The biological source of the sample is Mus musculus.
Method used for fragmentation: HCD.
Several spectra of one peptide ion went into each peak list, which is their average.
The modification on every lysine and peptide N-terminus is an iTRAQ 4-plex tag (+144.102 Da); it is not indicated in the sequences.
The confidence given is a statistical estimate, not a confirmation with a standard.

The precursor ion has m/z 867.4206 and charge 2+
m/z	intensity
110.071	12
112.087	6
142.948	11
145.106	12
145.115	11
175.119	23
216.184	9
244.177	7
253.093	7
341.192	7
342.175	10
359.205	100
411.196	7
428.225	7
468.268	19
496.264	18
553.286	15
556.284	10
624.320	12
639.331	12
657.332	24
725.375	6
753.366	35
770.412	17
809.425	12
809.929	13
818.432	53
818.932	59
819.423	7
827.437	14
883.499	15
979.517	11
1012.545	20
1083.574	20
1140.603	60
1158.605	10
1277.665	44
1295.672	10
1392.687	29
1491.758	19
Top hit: VDHGAEIITQS[Phospho]PSR
Assignment confidence: toss-up
Not ruled out: VDHGAEIITQSPS[Phospho]R [toss-up]
Peak assignments, taking the likeliest candidate: 175.119 y_1 +R, 244.177 b_1 +V, 359.205 b_2 +D, 496.264 b_3 +H, 553.286 b_4 +G, 624.320 b_5 +A, 753.366 b_6 +E, 342.175 y_3-NH3, 428.225 y_4-H3PO4, 556.284 y_5-H3PO4, 657.332 y_6-H3PO4, 770.412 y_7-H3PO4, 883.499 y_8-H3PO4, 1012.545 y_9-H3PO4, 1083.574 y_10-H3PO4, 1140.603 y_11-H3PO4, 1392.687 y_13-H3PO4, 341.192 b_2-H2O, 1277.665 b_11-H3PO4, 639.331 b_11-H3PO4++, 216.184 a_1, 468.268 a_3, 725.375 a_6, 818.432 precursor-H3PO4++, 253.093 internal DH, 110.071 imm(H), 112.087 imm(R-NH3), 145.106 cleaved tag, 818.932 precursor-H3PO4++ 13C, 819.423 precursor-H3PO4++ 13C2